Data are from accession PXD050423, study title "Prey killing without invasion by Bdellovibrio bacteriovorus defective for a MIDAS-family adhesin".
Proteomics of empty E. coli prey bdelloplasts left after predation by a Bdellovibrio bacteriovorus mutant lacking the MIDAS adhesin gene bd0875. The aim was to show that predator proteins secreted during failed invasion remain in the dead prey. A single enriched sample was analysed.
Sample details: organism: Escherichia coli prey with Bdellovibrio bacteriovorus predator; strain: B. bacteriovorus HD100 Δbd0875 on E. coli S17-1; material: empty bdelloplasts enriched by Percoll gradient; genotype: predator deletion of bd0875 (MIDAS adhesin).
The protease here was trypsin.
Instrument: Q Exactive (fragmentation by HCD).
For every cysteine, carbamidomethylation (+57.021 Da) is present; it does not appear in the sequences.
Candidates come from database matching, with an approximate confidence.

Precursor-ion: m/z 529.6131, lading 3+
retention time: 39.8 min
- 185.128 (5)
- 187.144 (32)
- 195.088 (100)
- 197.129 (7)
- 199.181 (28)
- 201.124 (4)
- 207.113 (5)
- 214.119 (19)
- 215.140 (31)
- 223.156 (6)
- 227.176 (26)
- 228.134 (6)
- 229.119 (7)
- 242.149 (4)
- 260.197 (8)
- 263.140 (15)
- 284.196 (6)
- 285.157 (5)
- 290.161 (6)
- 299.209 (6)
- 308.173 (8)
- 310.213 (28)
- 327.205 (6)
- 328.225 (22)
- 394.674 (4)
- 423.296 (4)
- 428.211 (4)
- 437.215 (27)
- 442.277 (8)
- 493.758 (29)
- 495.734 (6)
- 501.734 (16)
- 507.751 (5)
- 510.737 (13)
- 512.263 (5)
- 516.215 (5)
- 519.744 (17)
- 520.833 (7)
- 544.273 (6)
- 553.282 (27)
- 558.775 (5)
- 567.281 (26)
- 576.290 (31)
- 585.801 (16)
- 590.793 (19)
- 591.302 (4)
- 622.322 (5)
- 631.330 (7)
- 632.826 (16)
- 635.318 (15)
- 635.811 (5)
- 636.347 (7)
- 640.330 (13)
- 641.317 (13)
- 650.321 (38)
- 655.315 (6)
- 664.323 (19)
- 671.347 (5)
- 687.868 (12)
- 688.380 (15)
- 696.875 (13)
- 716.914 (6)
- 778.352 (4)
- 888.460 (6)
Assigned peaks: no assignments
Rank 1: no reliable match
Neutral mass: 1585.817 Da